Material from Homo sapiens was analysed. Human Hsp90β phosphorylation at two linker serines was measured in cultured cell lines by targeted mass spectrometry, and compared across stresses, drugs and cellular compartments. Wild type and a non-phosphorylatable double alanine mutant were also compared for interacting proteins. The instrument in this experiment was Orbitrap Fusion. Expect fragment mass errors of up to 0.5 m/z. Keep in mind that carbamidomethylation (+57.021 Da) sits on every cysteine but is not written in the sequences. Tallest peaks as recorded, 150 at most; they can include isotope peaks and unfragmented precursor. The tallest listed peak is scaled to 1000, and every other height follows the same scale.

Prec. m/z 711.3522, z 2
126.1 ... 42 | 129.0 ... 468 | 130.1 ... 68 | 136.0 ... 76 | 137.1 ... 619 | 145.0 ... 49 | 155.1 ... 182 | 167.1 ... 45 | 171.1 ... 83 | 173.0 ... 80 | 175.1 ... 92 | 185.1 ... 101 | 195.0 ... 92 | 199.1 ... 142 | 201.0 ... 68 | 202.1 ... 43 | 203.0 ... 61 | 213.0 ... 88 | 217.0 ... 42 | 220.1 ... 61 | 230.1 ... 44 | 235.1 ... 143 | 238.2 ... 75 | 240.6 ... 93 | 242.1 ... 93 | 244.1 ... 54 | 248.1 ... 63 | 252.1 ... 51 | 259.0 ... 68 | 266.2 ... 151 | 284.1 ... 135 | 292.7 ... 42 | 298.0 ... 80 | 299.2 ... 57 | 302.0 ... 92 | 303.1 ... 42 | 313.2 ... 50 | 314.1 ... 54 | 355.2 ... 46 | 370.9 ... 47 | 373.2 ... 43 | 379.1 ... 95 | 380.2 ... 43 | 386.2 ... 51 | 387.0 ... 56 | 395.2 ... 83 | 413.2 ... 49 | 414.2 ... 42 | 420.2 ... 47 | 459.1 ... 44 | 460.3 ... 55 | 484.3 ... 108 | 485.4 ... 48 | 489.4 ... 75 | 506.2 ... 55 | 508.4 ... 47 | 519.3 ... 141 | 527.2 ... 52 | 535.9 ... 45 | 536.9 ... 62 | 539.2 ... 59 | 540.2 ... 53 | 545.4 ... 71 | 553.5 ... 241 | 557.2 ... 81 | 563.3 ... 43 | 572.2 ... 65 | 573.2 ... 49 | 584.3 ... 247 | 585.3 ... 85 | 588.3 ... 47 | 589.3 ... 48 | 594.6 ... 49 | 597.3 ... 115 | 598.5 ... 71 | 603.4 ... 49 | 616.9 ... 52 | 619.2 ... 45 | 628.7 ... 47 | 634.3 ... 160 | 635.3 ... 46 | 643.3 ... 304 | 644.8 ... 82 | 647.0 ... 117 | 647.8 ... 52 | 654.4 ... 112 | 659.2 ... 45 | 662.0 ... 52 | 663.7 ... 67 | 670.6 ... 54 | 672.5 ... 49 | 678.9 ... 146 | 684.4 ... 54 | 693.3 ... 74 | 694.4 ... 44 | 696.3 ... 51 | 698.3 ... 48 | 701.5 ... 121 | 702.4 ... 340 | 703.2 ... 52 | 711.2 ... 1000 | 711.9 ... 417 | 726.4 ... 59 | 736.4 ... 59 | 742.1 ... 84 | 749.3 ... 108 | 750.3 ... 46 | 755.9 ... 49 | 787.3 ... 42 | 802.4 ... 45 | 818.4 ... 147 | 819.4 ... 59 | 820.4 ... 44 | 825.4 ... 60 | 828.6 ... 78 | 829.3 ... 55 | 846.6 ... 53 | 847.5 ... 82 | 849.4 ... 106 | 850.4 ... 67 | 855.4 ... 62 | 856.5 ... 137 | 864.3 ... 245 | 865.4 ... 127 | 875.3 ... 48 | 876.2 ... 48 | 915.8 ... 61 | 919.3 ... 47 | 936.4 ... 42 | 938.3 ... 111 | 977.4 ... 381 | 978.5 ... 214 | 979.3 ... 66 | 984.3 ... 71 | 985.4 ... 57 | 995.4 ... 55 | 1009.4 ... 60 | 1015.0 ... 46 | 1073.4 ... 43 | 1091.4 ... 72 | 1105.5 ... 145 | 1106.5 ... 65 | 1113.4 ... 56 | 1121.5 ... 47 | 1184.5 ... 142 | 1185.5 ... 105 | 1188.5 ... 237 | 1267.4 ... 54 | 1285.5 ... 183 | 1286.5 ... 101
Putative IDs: {"K[Label:13C(6)15N(2)]TAEEEELAEEK[Label:13C(6)15N(2)]": "almost certain, 99%"}
Modifications: a heavy SILAC label on K1 and a heavy SILAC label on K12
Molecular formula: C46[13C]12H96N10[15N]4O26
Calculated monoisotopic mass: 1420.6904 Da
Precursor error: -0.4 ppm
Intensity explained: 25%
Cleavages seen: 11 of 11
From protein: Nucleolar protein 8 (NOL8, Q76FK4)
Taxon: Homo sapiens
Precursor neutral mass: 1420.690 Da
Residues the ladder does not order: none
Peak annotations: 155.1 (y1), 284.1 (y2), 413.2 (y3), 484.3 (y4), 597.3 (y5), 726.4 (y6), 855.4 (y7), 984.3 (y8), 1113.4 (y9), 1184.5 (y10), 1285.5 (y11), 643.3 (y11(2+)), 238.2 (b2), 696.3 (b6), 825.4 (b7), 938.3 (b8), 1009.4 (b9), 1267.4 (b11), 137.1 (y1-H2O), 395.2 (y3-H2O), 220.1 (b2-H2O), 420.2 (b4-H2O), 1121.5 (b10-NH3), 539.2 (a5), 634.3 (b11(2+) or y11-H2O(2+)), 702.4 (precursor-H2O(2+)), 485.4 (y4 M+1), 985.4 (y8 M+1), 1185.5 (y10 M+1), 1286.5 (y11 M+1)